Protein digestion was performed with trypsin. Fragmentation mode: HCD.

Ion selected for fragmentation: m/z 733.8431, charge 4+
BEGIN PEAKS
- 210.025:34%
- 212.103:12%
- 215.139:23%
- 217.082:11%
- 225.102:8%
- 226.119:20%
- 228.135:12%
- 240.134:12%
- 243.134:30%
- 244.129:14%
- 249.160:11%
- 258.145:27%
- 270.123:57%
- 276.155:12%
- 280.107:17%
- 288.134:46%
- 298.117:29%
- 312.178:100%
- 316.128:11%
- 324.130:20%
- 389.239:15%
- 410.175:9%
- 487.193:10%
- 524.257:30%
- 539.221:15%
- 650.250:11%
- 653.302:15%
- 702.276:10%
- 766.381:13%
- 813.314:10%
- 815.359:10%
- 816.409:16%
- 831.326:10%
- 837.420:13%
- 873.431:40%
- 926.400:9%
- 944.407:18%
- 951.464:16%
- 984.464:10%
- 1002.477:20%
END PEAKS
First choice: EWLESQGHEYIVTDDKEGPNSELEK
How sure: 90%
PTMs: none | Theoretical neutral mass: 2931.3410 Da | Mass error: +0.8 ppm | Explained intensity: 35% | Bonds covered: 7 of 24
Ion assignments:
BEGIN PEAKS
- 210.025:34% (?)
- 212.103:12% (?)
- 215.139:23% (?)
- 217.082:11% (?)
- 225.102:8% (?)
- 226.119:20% (?)
- 228.135:12% (?)
- 240.134:12% (?)
- 243.134:30% (?)
- 244.129:14% (?)
- 249.160:11% (?)
- 258.145:27% (y2-H2O)
- 270.123:57% (?)
- 276.155:12% (y2)
- 280.107:17% (?)
- 288.134:46% (a2)
- 298.117:29% (b2-H2O)
- 312.178:100% (?)
- 316.128:11% (b2)
- 324.130:20% (internal GHE)
- 389.239:15% (y3)
- 410.175:9% (internal SQGH)
- 487.193:10% (internal GHEY)
- 524.257:30% (?)
- 539.221:15% (?)
- 650.250:11% (?)
- 653.302:15% (?)
- 702.276:10% (?)
- 766.381:13% (?)
- 813.314:10% (?)
- 815.359:10% (?)
- 816.409:16% (y7)
- 831.326:10% (?)
- 837.420:13% (y15^2+)
- 873.431:40% (y8)
- 926.400:9% (?)
- 944.407:18% (?)
- 951.464:16% (?)
- 984.464:10% (y9-H2O)
- 1002.477:20% (y9)
END PEAKS